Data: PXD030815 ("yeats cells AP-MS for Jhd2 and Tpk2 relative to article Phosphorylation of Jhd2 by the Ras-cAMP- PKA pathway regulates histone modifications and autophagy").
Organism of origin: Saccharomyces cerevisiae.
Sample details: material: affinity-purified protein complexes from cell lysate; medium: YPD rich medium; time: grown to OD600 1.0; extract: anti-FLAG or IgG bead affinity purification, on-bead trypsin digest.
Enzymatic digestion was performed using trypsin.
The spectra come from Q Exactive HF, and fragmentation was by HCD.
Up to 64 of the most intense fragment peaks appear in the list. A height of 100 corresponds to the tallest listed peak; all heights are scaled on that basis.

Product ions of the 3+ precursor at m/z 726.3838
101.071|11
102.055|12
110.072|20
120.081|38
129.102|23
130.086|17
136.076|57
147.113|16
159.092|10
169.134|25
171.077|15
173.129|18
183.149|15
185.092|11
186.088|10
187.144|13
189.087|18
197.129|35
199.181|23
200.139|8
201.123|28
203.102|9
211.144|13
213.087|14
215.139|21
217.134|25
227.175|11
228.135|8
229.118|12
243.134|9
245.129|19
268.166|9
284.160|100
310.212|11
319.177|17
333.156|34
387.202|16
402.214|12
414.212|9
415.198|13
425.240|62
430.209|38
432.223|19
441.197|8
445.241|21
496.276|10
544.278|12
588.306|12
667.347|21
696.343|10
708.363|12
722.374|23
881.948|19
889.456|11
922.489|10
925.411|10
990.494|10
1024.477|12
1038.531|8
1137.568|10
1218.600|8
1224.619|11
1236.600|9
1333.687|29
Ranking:
- STLLPFGQPVIVNDHNPNSK - high
Modifications: none
Monoisotopic mass: 2176.1277 Da
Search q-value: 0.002
Termini: one end was not made by the enzyme
Order not shown by the fragments: S1-T2, P5-Q8, P9-V10, N13-D14, H15-N16, P17-S19
What each peak is: 147.113 -> y1, 445.241 -> y4, 696.343 -> y6, 925.411 -> y8, 1024.477 -> y9, 1137.568 -> y10, 1333.687 -> y12, 667.347 -> y12++, 881.948 -> y16++, 189.087 -> b2, 129.102 -> y1-H2O, 130.086 -> y1-NH3, 722.374 -> y13-H2O++, 171.077 -> b2-H2O, 284.160 -> b3-H2O, 310.212 -> internal-PVI, 333.156 -> internal-FGQ, 430.209 -> internal-PFGQ, 101.071 -> Q immonium, 110.072 -> H immonium, 120.081 -> F immonium